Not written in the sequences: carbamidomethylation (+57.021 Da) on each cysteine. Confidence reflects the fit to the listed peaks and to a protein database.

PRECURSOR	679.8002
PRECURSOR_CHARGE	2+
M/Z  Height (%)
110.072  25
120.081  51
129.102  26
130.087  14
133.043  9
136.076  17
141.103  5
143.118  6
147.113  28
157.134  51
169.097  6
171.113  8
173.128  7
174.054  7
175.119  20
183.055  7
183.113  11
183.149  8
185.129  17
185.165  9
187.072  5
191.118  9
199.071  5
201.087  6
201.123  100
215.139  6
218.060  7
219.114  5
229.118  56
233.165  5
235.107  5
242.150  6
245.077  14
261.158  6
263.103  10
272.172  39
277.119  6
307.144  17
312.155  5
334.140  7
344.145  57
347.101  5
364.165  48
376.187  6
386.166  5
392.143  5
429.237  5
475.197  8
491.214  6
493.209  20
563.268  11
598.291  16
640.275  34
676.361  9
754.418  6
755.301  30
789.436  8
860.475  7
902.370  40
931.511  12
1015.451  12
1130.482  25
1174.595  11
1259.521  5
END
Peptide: VEDLFDFEGCK
Conf.: secure
Modifications: only the fixed ones | Theoretical neutral mass: 1357.5860 Da | Backbone bonds with an ion: 10 of 10
Peak identities:
mz,ion
147.113,y1
307.144,y2
364.165,y3
493.209,y4
640.275,y5
755.301,y6
902.370,y7
1015.451,y8
1130.482,y9
1259.521,y10
229.118,b2
344.145,b3
129.102,y1-H2O
130.087,y1-NH3
475.197,y4-H2O
201.123,a2
187.072,int EG
218.060,int GC
233.165,int LF-CO
235.107,int FD-CO
245.077,int ED
261.158,int LF
263.103,int FD
277.119,int FE
334.140,int FEG
347.101,int EGC
376.187,int DLF
392.143,int DFE
491.214,int DLFD
120.081,immonium F
133.043,immonium C(cam)

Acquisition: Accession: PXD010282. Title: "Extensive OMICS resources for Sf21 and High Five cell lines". The study's record names Spodoptera frugiperda and Trichoplusia ni. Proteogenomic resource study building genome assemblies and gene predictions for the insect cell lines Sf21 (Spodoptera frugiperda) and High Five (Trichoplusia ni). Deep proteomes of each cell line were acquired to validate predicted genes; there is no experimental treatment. Conditions of this sample: strain: Sf21; material: cells; extract: tryptic peptides, high pH reversed-phase prefractionated; method: MaxQuant Andromeda peak list, HCD FTMS. The digesting enzyme was trypsin. Note that fragments of known charge are reported as if singly charged.